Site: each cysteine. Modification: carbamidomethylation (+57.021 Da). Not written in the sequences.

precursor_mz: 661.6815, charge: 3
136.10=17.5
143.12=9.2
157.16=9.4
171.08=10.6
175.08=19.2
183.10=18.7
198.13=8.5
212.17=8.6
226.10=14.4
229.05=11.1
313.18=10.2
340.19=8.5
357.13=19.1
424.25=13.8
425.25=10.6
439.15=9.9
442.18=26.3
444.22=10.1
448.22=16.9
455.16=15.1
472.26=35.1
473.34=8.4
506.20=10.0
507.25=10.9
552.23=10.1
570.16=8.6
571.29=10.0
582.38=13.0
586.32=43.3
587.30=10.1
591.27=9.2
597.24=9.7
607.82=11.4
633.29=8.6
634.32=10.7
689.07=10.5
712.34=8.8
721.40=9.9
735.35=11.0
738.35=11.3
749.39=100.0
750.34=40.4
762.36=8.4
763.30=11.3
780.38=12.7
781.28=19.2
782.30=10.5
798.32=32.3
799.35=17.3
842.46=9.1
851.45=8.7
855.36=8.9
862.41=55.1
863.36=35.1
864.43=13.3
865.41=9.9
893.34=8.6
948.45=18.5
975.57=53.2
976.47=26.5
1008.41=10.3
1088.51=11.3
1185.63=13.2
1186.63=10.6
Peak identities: [(175.08, "y1"), (472.26, "y4"), (586.32, "y5"), (749.39, "y6"), (862.41, "y7"), (975.57, "y8"), (1088.51, "y9"), (1185.63, "y10"), (229.05, "b2"), (357.13, "b3"), (582.38, "b5"), (798.32, "b7"), (448.22, "b8^2"), (1008.41, "b9"), (780.38, "b7-H2O"), (781.28, "b7-NH3"), (439.15, "b8-H2O^2"), (552.23, "b10-H2O^2"), (136.10, "immonium Y"), (473.34, "y4 13C"), (587.30, "y5 13C"), (750.34, "y6 13C"), (782.30, "b7-NH3 13C"), (799.35, "b7 13C"), (863.36, "y7 13C"), (976.47, "y8 13C"), (1186.63, "y10 13C")]
Peptide: NNQPQSEPILLYNPSLR
Certainty: 99%
Could also be: none
Chemical formula: C87H139N25O28 | Precursor error: +0.3 ppm | Share of listed intensity explained: 62% | Protein match: DUF3134 domain-containing protein (Tery_4590, Q10W08) | Location: 258-274 | Organism: Trichodesmium erythraeum | Measured neutral mass: 1982.023 Da

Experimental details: The sample originates from Trichodesmium erythraeum IMS101. Recorded for this sample: strain: IMS101. Digested with trypsin. Recorded on Orbitrap Fusion. Fragment m/z values are accurate only to about 0.5.